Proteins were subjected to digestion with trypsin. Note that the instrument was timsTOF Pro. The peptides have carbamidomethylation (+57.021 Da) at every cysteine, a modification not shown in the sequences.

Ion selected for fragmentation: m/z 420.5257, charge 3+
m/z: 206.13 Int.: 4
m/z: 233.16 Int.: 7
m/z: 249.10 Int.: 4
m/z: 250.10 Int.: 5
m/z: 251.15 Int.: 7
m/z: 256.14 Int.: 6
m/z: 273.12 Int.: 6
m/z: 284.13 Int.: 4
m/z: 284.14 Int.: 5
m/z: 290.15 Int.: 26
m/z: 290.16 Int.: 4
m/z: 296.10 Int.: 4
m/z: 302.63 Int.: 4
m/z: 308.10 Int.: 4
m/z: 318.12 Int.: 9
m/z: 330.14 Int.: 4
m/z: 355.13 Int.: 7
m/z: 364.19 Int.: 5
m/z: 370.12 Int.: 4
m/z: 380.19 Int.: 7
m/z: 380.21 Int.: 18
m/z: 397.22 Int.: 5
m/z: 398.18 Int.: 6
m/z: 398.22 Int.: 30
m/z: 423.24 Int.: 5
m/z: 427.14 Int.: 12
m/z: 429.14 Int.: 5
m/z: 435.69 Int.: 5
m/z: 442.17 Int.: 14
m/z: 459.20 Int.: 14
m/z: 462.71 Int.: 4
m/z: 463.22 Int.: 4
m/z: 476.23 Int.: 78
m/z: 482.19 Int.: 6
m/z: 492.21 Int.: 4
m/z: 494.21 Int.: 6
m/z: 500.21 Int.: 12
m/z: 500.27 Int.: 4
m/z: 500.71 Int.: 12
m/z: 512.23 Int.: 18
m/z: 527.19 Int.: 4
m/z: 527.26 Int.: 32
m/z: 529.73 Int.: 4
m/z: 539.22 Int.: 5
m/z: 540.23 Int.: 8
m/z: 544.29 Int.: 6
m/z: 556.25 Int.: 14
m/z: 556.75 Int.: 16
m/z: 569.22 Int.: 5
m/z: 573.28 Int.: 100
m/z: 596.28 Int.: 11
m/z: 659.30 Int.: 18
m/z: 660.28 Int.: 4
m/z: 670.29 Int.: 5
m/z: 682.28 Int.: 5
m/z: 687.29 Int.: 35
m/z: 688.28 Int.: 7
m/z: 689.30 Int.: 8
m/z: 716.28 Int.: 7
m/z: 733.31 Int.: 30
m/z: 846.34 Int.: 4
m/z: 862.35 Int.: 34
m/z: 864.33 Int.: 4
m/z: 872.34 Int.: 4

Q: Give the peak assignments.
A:
573.28: y4
476.23: y3
687.29: b5
862.35: y6
527.26: b4
398.22: b3
733.31: y5
290.15: y2
659.30: a5
380.21: b3-H2O
556.75: y8++
556.25: y4-NH3
459.20: y3-NH3
427.14: HEC internal
500.71: y7++ 13C
500.21: y7++
233.16: a2
716.28: y5-NH3
251.15: LH internal
380.19: LHE internal
273.12: y2-NH3
284.14: PW internal

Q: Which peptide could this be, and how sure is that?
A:
  FLHECPWDR (very high, 99%)

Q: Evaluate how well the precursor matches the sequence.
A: 0.0 ppm, based on a calculated m/z of 420.5257.